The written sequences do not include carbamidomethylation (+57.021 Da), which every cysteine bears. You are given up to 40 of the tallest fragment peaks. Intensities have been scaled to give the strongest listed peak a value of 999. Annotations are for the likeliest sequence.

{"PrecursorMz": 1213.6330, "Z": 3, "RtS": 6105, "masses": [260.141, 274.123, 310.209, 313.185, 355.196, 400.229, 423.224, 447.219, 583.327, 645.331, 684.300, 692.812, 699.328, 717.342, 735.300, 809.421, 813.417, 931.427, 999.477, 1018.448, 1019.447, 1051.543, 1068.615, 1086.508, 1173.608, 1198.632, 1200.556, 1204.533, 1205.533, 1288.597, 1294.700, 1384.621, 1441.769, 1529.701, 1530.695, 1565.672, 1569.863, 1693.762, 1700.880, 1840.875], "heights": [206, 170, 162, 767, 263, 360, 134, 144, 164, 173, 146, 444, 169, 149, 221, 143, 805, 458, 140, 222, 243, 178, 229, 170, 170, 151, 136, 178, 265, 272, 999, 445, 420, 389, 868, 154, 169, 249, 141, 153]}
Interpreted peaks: y10 (1068.615), y12 (1294.700), y13 (1441.769), y14 (1569.863), b8 (717.342), b13 (1288.597), y3-H2O (355.196), b8-H2O (699.328), internal-AMA (274.123), internal-PVL (310.209), internal-PEPV (423.224), internal-PVIAMA (583.327)
Sequences that fit: {"GATTGDTLADEKQPVLLEVMKFPEPVIAMAIEPK": "tentative, 60%", "none of these": "tentative, 40%"}
Probably co-isolated: NVVLCFYPLDWSPVCQGENK, charge 2, m/z 1213.06; its peaks: b3 (313.185), y4 (447.219), y6 (735.300), y8 (931.427), y10 (1204.533), y13 (1529.701)

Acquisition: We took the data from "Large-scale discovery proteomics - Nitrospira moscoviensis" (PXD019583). The sample was sourced from Nitrospira moscoviensis. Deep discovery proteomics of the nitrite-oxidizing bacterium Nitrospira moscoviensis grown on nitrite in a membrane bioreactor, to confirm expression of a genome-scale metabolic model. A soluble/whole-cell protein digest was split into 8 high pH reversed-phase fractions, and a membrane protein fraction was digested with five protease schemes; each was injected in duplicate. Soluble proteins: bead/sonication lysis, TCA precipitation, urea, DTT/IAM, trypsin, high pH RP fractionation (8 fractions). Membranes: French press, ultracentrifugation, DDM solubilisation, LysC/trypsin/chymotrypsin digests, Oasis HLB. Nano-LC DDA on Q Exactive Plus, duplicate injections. Sample details: run type: fraction series; strain: M-1; genome: NZ_CP011801.1; material: cells; medium: NOB mineral salts medium with nitrite; setting: membrane bioreactor, steady state; extract: soluble protein fraction, high pH reversed-phase fractionated; fraction: high pH fraction 6. The proteins were cleaved with trypsin.